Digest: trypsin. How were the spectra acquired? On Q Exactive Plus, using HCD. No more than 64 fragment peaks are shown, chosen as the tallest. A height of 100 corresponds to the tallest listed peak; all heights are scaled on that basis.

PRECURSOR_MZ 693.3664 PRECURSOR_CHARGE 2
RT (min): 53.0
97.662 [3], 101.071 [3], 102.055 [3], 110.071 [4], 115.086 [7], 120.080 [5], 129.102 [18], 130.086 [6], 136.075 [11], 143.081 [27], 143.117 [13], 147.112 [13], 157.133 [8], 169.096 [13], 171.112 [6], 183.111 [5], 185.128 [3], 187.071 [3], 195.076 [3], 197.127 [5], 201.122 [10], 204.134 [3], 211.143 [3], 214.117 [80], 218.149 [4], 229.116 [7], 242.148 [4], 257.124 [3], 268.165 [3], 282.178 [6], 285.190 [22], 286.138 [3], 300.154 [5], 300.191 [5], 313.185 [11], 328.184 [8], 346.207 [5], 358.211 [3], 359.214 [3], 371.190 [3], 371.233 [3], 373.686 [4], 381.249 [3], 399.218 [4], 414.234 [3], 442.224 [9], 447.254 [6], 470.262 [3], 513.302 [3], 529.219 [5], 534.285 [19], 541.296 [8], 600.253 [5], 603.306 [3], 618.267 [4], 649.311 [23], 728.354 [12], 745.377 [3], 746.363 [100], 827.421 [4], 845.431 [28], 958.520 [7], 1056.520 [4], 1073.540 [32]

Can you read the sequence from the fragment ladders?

Neutral precursor mass: 1384.718 Da, from m/z 693.3664 at charge 2+.

y series, C-terminal residue first, counted from water plus a proton (19.018):
y1 147.112: +128.094 = K
y2 218.149: +71.037 = A
y ion 346.207: +128.058 = a gap (could be Q, or A + G, in either order)
y ion 447.254: +101.047 = T
y ion 534.285: +87.031 = S
y ion 649.311: +115.026 = tentatively D
y ion 746.363: +97.052 = P
y ion 845.431: +99.068 = V
y ion 958.520: +113.089 = L/I
y ion 1073.540: +115.020 = tentatively D
Difference between MH+ and the last y ion: 312.19 = tentatively R + R

b series, reading in from the N-terminus, initial value a proton (1.007):
b2 143.081: +142.074 = tentatively A + A
b3 214.117: +71.036 = A
b4 313.185: +99.068 = V
b6 541.296: +228.111 = a gap (could be D + L/I, or E + V, or M + P, in either order)

Combined: <gap 142.074>AV<gap 115.020>LVP<gap 115.026>ST<gap 128.058>AK. These steps give only the mass of each gap. I and L are not distinguished.

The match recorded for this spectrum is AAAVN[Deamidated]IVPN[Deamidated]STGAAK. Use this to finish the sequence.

142.074 Da is AA, whose residues add up to 142.074.
115.020 Da is N[Deamidated], whose residues add up to 115.027.
115.026 Da is N[Deamidated], whose residues add up to 115.027.
128.058 Da is GA, whose residues add up to 128.059.
Whole peptide: calculated 1384.720 Da, measured 1384.718.

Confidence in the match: 0.99
Peaks accounted for: y8+ at 746.363; b3+ at 214.117; y11+ at 1073.540; y9+ at 845.431; b2+ at 143.081; y7+ at 649.311; a4+ at 285.190; y6+ at 534.285; y1-H2O+ at 129.102; y1+ at 147.112; internal AV-CO at 143.117; y8-H2O+ at 728.354; b4+ at 313.185; y2-NH3+ at 201.122; internal VN[Deamidated]I at 328.184; b6+ at 541.296; internal N[Deamidated]I at 229.116; y10+ at 958.520; a2+ at 115.086; y1-NH3+ at 130.086; internal AV at 171.112; y5+ at 447.254; internal PN[Deamidated]STGA at 529.219; internal VP at 197.127; y4+ at 346.207; internal AAV at 242.148; y11-NH3+ at 1056.520; y8++ at 373.686; y2+ at 218.149; y9-H2O+ at 827.421; internal AVN[Deamidated] at 286.138; a6+ at 513.302